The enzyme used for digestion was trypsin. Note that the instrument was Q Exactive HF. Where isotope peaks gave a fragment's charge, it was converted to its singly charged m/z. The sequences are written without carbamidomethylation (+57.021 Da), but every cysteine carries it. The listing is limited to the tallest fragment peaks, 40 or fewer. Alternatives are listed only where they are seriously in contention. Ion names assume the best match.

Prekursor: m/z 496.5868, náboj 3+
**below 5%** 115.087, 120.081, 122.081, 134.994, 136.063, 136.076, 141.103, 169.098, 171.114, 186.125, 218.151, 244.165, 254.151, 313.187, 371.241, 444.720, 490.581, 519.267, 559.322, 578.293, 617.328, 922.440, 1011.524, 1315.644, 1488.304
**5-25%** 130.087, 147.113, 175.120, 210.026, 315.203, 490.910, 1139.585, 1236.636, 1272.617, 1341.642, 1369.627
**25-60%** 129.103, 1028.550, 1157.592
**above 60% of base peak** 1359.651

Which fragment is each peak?
175.120 = y1, 371.241 = y3, 186.125 = y3^2+, 559.322 = y5, 1028.550 = y9, 1157.592 = y10, 1272.617 = y11, 1359.651 = y12, 1011.524 = y9-NH3, 1139.585 = y10-H2O, 1341.642 = y12-H2O, 490.581 = precursor-H2O^3+, 490.910 = precursor-NH3^3+

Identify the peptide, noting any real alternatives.
KSDEPSRESTPVR - 0.99